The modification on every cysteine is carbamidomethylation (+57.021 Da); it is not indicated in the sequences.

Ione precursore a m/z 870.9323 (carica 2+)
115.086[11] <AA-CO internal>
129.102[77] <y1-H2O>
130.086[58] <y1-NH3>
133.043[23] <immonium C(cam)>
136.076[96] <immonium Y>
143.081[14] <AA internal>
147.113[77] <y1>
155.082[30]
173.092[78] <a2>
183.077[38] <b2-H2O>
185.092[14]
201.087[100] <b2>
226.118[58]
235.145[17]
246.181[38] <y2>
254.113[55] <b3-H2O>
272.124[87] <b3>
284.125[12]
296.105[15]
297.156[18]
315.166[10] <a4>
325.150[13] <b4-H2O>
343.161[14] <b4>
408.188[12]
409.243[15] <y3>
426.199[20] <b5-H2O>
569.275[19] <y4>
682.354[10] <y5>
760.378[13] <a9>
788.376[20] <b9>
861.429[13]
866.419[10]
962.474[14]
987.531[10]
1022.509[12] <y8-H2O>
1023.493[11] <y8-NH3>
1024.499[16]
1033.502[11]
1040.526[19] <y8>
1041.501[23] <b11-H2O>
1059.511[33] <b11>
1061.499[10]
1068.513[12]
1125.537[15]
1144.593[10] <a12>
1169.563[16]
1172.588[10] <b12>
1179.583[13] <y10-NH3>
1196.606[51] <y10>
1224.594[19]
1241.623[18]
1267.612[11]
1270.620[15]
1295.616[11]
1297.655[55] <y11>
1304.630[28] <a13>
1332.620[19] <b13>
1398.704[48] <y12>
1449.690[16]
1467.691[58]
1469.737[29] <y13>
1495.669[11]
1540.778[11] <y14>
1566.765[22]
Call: EAAATTGVSRDLCYVK
Match confidence: confident
Mods: only the fixed ones
Elemental formula: C73H121N21O26S
Precursor error: -0.7 ppm
Measured neutral mass: 1739.850 Da
Order taken from the database: E1-A2, G7-V8, R10-D11

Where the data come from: Experimental condition: run type: standard. Fragmentation method: HCD. Material: synthetic peptides.